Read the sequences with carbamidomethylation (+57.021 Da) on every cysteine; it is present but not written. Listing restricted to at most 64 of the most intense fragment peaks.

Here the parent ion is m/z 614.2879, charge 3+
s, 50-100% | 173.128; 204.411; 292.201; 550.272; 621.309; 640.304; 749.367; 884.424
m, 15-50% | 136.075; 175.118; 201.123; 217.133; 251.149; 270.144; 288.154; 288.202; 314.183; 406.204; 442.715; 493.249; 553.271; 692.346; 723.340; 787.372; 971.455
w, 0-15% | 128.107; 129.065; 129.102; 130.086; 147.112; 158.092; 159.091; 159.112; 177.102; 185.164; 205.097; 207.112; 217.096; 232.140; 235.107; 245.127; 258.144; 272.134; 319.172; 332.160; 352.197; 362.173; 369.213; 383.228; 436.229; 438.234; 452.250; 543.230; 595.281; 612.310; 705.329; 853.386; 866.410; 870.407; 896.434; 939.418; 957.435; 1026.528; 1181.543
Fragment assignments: 175.118 (y1+ +R) | 232.140 (y2+ +G) | 319.172 (y3+ +S) | 406.204 (y4+ +S) | 553.271 (y5+ +F) | 640.304 (y6+ +S) | 787.372 (y7+ +F) | 884.424 (y8+ +P) | 442.715 (y8++) | 971.455 (y9+ +S) | 251.149 (b2+ +LH) | 352.197 (b3+ +T) | 595.281 (b5+ +QD) | 723.340 (b6+ +Q) | 362.173 (b6++) | 870.407 (b7+ +F) | 957.435 (b8+ +S) | 158.092 (y1-NH3+) | 866.410 (y8-H2O+) | 705.329 (b6-H2O+) | 853.386 (b7-NH3+) | 332.160 (int. FSP)
Candidates, best first:
- LHTQDQFSPFSFSSGR (confidence 99%)
Modifications: none
Calculated mass: 1839.8540 Da
Taxon: Mus musculus
Order not shown by the fragments: L1-H2, Q4-D5
Probable second peptide in the scan: SISISVAGGGGGFGAAGGFGGR/3 at m/z 613.64, with 201.123 (b2+) | 288.154 (b3+) | 436.229 (y4+) | 493.249 (y5+) | 550.272 (y6+) | 621.309 (y7+) | 692.346 (y8+) | 749.367 (y9+) | 896.434 (y10+) | 1181.543 (y15+)

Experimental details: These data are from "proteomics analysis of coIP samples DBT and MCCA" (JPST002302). The material is from Mus musculus. Recorded for this sample: genotype: wild type; treatment: anti-MCCA antibody pull-down. Digested with trypsin. MS/MS on Q Exactive, fragmentation by HCD.